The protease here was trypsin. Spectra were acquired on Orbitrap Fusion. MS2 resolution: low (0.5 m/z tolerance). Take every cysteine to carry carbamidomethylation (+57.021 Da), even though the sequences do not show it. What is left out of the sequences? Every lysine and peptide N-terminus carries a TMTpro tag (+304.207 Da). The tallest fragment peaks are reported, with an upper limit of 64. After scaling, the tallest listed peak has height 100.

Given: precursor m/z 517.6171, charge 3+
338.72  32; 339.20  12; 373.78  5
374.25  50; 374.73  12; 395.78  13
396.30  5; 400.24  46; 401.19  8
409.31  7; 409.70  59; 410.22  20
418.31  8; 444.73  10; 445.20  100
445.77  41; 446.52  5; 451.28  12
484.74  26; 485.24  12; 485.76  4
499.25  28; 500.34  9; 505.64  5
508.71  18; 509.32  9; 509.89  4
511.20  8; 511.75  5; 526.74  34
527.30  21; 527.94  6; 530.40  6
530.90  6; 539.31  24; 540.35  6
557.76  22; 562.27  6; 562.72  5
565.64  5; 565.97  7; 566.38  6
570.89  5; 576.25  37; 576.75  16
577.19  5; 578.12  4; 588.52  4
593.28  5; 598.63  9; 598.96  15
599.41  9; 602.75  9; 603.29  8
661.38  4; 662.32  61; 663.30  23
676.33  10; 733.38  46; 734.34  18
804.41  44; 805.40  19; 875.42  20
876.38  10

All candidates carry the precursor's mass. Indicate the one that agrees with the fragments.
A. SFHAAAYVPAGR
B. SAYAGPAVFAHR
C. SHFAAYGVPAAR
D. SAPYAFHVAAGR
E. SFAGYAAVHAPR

A: SFHAAAYVPAGR. Matched b and y ion counts: 14 for A, 1 for B, 8 for C, 2 for D and 1 for E.

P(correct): 99%
Explained peaks:
400.24  y4
499.25  y5 +V
662.32  y6 +Y
733.38  y7 +A
804.41  y8 +A
875.42  y9 +A
539.31  b2 +SF
676.33  b3 +H
338.72  b3^2
374.25  b4^2 +A
409.70  b5^2 +A
445.20  b6^2 +A
526.74  b7^2 +Y
576.25  b8^2 +V
401.19  y4 13C
500.34  y5 13C
540.35  b2 13C
663.30  y6 13C
734.34  y7 13C
805.40  y8 13C
876.38  y9 13C